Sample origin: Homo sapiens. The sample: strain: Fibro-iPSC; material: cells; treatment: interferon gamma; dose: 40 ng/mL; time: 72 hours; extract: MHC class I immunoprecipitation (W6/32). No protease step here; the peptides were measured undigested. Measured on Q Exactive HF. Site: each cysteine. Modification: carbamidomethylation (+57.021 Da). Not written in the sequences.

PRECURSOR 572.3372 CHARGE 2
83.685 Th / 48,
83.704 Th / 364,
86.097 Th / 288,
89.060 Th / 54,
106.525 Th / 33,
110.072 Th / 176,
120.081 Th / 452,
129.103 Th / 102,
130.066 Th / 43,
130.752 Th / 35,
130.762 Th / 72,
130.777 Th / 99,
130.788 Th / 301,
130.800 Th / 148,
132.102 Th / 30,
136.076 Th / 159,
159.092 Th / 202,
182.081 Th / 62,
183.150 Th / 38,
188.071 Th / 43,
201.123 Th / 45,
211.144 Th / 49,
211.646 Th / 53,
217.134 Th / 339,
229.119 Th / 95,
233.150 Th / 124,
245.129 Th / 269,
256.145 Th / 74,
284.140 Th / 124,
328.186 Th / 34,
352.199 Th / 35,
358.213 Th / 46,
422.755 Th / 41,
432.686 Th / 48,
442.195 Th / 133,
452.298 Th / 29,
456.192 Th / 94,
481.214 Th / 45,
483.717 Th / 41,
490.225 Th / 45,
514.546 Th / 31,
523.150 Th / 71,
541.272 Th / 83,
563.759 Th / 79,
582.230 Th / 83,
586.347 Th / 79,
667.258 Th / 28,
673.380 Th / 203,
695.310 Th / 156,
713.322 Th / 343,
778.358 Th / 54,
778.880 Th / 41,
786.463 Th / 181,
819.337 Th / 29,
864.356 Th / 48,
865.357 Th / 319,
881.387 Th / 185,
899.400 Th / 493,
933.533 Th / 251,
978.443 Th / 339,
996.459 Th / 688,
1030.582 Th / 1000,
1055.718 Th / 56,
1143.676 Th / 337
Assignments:
m/z 86.097: imm. L/I
m/z 120.081: imm. F
m/z 159.092: imm. W
m/z 183.150: a2
m/z 211.144: b2
m/z 328.186: y5-H2O²⁺
m/z 358.213: b3
m/z 586.347: y4
m/z 673.380: y5
m/z 786.463: y6
m/z 933.533: y7
m/z 1030.582: y8
m/z 1143.676: p
Peptide: IPFISPKRW, probability 99%
PTMs: none | Theoretical neutral mass: 1142.6600 Da | Precursor error: -0.2 ppm | Matched intensity: 33% | Backbone bonds with an ion: 5 of 8 | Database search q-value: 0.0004 | Source protein: B-cell receptor-associated protein 31 (BCAP31, P51572) | Species: Homo sapiens
Apparently also in the isolation window: FPWGDGNHTL (2+, m/z 572.26): y1 132.102, y2 233.150, b2 245.129, y5 541.272, y7 713.322, y8 899.400, y9 996.459